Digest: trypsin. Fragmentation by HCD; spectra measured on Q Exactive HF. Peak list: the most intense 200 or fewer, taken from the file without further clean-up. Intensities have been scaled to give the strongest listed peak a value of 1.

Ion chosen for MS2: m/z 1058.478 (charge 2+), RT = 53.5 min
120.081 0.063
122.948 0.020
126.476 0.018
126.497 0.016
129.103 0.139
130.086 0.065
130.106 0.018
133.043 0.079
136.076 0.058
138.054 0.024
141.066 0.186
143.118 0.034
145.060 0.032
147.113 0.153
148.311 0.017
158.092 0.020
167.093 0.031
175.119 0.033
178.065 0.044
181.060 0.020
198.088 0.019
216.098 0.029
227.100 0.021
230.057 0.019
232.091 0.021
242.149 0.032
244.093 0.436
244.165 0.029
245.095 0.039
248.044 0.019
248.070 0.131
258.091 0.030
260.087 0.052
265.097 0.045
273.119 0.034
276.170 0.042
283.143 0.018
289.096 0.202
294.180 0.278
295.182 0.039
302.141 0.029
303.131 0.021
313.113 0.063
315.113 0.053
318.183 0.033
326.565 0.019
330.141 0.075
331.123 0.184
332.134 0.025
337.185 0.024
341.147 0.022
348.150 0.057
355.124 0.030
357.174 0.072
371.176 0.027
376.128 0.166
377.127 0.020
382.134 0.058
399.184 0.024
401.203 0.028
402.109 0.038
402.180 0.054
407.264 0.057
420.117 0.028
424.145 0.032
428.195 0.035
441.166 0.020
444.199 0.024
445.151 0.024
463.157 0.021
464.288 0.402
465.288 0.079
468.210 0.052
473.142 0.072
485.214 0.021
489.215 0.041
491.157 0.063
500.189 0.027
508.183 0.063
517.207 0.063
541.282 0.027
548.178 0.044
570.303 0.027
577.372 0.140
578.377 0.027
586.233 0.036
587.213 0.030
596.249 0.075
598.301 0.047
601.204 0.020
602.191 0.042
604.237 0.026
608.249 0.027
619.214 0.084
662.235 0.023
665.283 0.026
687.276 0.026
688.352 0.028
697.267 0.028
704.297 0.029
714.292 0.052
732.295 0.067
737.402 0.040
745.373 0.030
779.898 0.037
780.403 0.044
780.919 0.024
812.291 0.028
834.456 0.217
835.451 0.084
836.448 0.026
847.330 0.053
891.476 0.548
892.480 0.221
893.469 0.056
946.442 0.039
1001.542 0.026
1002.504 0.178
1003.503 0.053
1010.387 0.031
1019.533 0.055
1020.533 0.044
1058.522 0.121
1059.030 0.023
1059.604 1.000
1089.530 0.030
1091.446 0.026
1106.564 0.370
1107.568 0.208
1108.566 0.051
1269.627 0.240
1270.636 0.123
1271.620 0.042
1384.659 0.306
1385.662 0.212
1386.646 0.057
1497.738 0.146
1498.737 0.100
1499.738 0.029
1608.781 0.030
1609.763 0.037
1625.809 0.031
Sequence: AD(cam)SC(cam)QLDYSQGPC(cam)LGLFK (55%) or (cam)-ADSC(cam)QLDYSQGPC(cam)LGLFK (20%) or anything else (25%)
The peaks do not settle the modification site.
Identified fragments (top candidate):
120.081	imm(F)
129.103	y1-H2O
130.086	y1-NH3
130.106	y1-H2O M+1
133.043	imm(C(cam))
136.076	imm(Y)
147.113	y1
216.098	a2
232.091	int D(cam)S-CO
242.149	int QL
244.093	b2
245.095	b2 M+1
248.070	int SC(cam)
258.091	int PC(cam)
260.087	int D(cam)S
273.119	int SQG
276.170	y2-H2O
283.143	int QGP
289.096	int C(cam)Q
294.180	y2
295.182	y2 M+1
303.131	a3
313.113	b3-H2O
315.113	int GPC(cam)
318.183	int GLF
331.123	b3
357.174	int QLD
371.176	int PC(cam)L
376.128	int SC(cam)Q
402.109	int D(cam)SC(cam)-H2O
402.180	int C(cam)QL
407.264	y3
420.117	int D(cam)SC(cam)
428.195	int GPC(cam)L
463.157	a4
464.288	y4
465.288	y4 M+1
473.142	b4-H2O
489.215	int SC(cam)QL
491.157	b4
517.207	int C(cam)QLD
541.282	int PC(cam)LGL
548.178	int D(cam)SC(cam)Q
577.372	y5
578.377	y5 M+1
601.204	b5-H2O
602.191	b5-NH3
619.214	b5
688.352	int PC(cam)LGLF
714.292	b6-H2O
732.295	b6
737.402	y6
834.456	y7
847.330	b7
891.476	y8
892.480	y8 M+1
1002.504	y9-NH3
1003.503	y9-NH3 M+1
1010.387	b8
1019.533	y9
1020.533	y9 M+1
1089.530	y10-NH3
1106.564	y10
1107.568	y10 M+1
1108.566	y10 M+2
1269.627	y11
1270.636	y11 M+1
1384.659	y12
1385.662	y12 M+1
1497.738	y13
1498.737	y13 M+1
1499.738	y13 M+2
1608.781	y14-NH3
1625.809	y14